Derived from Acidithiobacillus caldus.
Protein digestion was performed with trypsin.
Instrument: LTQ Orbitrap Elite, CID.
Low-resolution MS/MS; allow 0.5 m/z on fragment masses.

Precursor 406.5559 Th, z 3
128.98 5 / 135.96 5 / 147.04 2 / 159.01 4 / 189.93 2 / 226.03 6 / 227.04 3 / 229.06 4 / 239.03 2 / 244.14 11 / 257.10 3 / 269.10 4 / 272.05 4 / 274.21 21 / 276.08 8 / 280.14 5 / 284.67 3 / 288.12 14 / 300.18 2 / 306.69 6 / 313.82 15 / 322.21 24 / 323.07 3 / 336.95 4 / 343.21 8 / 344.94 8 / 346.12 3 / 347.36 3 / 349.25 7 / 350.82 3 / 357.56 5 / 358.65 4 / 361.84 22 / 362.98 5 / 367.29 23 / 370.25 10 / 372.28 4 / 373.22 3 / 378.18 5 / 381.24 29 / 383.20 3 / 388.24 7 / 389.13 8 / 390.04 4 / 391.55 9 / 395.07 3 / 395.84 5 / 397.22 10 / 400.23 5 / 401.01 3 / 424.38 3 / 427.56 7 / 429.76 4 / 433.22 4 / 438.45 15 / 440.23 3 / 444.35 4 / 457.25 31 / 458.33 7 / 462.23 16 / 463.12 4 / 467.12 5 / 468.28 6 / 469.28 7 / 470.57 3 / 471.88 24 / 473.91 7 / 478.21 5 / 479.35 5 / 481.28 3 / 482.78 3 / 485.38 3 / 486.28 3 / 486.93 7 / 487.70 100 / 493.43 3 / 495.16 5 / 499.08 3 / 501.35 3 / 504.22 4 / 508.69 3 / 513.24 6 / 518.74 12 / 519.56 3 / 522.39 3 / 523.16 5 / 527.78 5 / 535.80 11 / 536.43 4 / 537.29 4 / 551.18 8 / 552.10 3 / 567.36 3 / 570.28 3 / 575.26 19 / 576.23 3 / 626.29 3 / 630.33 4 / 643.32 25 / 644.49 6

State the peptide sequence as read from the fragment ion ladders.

Taking the precursor at m/z 406.5559 with its charge of 3+, we get a neutral mass of 1216.646 Da.

y series read C-terminus first; origin at water plus a proton (19.018):
y1 147.04: +128.02 = K/Q
y2 244.14: +97.10 = P
y3 343.21: +99.07 = V
y4 457.25: +114.04 = N
y5 643.32: +186.07 = W
What remains between the final y ion and the whole peptide (MH+)? 574.33 = an unresolved gap

b-ion series, N-terminus onward, starting at 1.007 (a proton):
b(n) 504.22: +503.21 = an unresolved gap
b(n) 575.26: +71.04 = A

From these steps alone: <gap 503.21>AWNVP(K/Q).

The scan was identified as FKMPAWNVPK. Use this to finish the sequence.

- FKMP: calculated 503.257, observed 503.21
Calculated mass 1216.643 Da; observed 1216.646 Da.

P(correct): 99%
Labelled peaks: y1 147.04, y2 244.14, y3 343.21, y4 457.25, y5 643.32, y5^2 322.21, y8^2 471.88, y9^2 535.80, b4 504.22, b5 575.26, b5^2 288.12, b6^2 381.24, b7^2 438.45, b8^2 487.70, b3-H2O 389.13, y4 iso1 458.33, b5 iso1 576.23, y5 iso1 644.49